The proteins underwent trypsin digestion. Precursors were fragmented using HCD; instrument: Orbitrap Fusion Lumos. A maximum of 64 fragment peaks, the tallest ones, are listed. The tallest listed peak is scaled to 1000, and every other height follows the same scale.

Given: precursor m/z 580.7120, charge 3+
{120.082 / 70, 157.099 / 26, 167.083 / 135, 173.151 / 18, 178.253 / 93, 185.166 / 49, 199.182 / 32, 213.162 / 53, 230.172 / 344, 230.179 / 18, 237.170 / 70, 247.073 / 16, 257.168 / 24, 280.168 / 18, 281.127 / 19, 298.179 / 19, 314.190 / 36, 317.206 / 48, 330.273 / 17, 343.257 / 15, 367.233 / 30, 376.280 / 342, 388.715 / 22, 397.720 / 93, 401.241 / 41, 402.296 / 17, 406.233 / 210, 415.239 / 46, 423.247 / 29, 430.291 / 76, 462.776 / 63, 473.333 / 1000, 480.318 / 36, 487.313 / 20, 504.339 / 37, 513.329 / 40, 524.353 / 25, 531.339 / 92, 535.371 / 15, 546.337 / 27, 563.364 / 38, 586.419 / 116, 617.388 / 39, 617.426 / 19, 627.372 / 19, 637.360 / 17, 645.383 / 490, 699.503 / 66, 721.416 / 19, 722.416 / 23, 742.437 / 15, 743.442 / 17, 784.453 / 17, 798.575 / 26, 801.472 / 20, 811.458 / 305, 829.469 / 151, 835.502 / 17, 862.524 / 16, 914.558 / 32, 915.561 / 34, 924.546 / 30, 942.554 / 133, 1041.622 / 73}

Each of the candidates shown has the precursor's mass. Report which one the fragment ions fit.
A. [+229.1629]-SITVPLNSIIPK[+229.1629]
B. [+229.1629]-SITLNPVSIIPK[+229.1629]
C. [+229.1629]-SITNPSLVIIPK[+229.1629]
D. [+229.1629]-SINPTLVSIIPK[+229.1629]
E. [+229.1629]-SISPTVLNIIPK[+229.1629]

[+229.1629]-SITNPSLVIIPK[+229.1629], choice C. b and y ion matches: 9 for A, 9 for B, 14 for C, 9 for D and 8 for E.

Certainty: high, 99%
Interpreted peaks: y1 (376.280) | y2 (473.333) | y2²⁺ (237.170) | y3 (586.419) | y4 (699.503) | y5 (798.575) | b1 (317.206) | b2 (430.291) | b3 (531.339) | b4 (645.383) | b5 (742.437) | b6 (829.469) | b7 (942.554) | b8 (1041.622) | b3-H2O (513.329) | b4-H2O (627.372) | b6-H2O (811.458) | b7-H2O (924.546) | a2 (402.296) | a4 (617.388) | a6 (801.472) | a7 (914.558) | int. LV-CO (185.166) | int. LV (213.162) | int. PSL-H2O (280.168) | int. PSL (298.179) | tag ion (230.172) | a7 M+1 (915.561)